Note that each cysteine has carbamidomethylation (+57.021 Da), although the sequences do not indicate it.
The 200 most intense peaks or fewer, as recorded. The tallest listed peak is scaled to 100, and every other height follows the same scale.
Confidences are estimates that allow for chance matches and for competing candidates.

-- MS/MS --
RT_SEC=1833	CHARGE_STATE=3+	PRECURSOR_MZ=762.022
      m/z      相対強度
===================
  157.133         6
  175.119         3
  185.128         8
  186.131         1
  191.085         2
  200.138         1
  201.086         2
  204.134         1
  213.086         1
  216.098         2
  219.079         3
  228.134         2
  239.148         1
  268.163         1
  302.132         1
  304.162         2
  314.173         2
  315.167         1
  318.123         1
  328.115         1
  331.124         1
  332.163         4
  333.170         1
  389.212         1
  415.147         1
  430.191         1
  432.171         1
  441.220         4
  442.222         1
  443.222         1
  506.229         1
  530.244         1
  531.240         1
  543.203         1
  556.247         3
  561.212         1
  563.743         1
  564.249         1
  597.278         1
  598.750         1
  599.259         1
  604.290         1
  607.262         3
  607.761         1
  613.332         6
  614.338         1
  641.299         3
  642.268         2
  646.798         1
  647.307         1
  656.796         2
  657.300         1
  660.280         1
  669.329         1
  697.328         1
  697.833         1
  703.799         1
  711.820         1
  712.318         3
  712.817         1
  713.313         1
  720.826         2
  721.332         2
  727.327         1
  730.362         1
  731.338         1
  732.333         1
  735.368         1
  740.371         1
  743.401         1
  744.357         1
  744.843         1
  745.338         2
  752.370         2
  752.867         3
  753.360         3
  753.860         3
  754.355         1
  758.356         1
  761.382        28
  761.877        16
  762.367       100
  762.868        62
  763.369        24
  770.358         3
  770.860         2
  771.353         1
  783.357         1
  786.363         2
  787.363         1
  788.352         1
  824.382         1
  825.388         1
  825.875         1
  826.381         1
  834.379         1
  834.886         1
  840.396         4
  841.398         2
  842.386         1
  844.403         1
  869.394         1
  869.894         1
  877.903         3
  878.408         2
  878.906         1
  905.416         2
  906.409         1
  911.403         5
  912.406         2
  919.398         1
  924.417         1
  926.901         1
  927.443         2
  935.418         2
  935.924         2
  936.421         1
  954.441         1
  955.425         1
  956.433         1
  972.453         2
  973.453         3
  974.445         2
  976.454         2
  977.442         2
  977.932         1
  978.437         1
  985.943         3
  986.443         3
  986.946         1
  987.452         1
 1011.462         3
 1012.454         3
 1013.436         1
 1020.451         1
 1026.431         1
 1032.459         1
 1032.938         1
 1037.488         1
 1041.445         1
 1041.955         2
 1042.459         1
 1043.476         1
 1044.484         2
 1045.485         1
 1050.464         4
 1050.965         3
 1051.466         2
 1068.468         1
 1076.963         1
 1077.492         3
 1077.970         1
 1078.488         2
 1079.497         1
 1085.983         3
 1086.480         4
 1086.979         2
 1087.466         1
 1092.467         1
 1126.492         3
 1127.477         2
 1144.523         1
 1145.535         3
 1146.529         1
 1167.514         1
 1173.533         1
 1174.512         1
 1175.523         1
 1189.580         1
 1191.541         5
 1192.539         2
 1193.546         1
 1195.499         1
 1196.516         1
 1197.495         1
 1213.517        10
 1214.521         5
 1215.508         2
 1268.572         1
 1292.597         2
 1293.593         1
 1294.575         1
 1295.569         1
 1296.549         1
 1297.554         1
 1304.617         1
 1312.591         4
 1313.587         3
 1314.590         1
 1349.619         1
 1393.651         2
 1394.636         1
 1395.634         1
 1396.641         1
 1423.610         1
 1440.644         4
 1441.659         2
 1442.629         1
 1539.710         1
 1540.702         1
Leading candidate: IAETDSQVQVSN(+0.98)GNGNIDHER
Posterior probability: 90%
Alternative assignments: IAETDSQVQVSNGN(+0.98)GNIDHER (confidence 10%)
Elemental formula: C91H146N30O39 | Share of listed intensity explained: 30% | Bonds covered: 18 of 20 | Protein's organism: Nasonia vitripennis | Measured neutral mass: 2283.044 Da
Peak assignments (top candidate):
  157.13 a2
  175.12 y1
  185.13 b2
  186.13 b2 isotope
  200.14 QV-CO internal
  201.09 AE internal
  216.10 SQ internal
  228.13 QV internal
  304.16 y2
  314.17 b3
  315.17 SQV internal
  331.12 DSQ internal
  430.19 DSQV internal
  432.17 TDSQ internal
  441.22 y3
  442.22 y3 isotope
  443.22 SQVQ internal
  506.23 y9 2+
  530.24 b5
  556.25 y4
  563.74 y10 2+
  564.25 y10 2+ isotope
  598.75 y11-NH3 2+
  607.26 y11 2+
  607.76 y11 2+ isotope
  656.80 y12 2+
  657.30 y12 2+ isotope
  669.33 y5
  711.82 y13-H2O 2+
  712.32 y13-NH3 2+
  712.82 y13-NH3 2+ isotope
  713.31 y13-NH3 2+ 2nd isotope
  720.83 y13 2+
  721.33 y13 2+ isotope
  727.33 b7-H2O
  745.34 b7
  770.36 y14 2+
  770.86 y14 2+ isotope
  825.88 y15-NH3 2+
  826.38 y15-NH3 2+ isotope
  840.40 y7
  841.40 y7 isotope
  844.40 b8
  869.39 y16-NH3 2+
  869.89 y16-NH3 2+ isotope
  877.90 y16 2+
  878.41 y16 2+ isotope
  878.91 y16 2+ 2nd isotope
  926.90 y17-NH3 2+
  935.42 y17 2+
  935.92 y17 2+ isotope
  936.42 y17 2+ 2nd isotope
  954.44 y8
  972.45 b9
  985.94 y18 2+
  986.44 y18 2+ isotope
  986.95 y18 2+ 2nd isotope
  987.45 y18 2+ 3rd isotope
  1011.46 y9
  1041.96 y19-NH3 2+
  1042.46 y19-NH3 2+ isotope
  1050.46 y19 2+
  1050.97 y19 2+ isotope
  1051.47 y19 2+ 2nd isotope
  1085.98 y20 2+
  1086.48 y20 2+ isotope
  1086.98 y20 2+ 2nd isotope
  1126.49 y10
  1195.50 y11-H2O
  1213.52 y11
  1214.52 y11 isotope
  1294.58 y12-H2O
  1295.57 y12-H2O isotope
  1312.59 y12
  1313.59 y12 isotope
  1314.59 y12 2nd isotope
  1423.61 y13-NH3
  1440.64 y13
  1441.66 y13 isotope
  1539.71 y14
  1540.70 y14 isotope

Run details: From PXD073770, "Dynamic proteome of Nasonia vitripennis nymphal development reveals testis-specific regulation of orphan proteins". The sample was sourced from Nasonia vitripennis. The digestion used trypsin. Run on Q Exactive HF.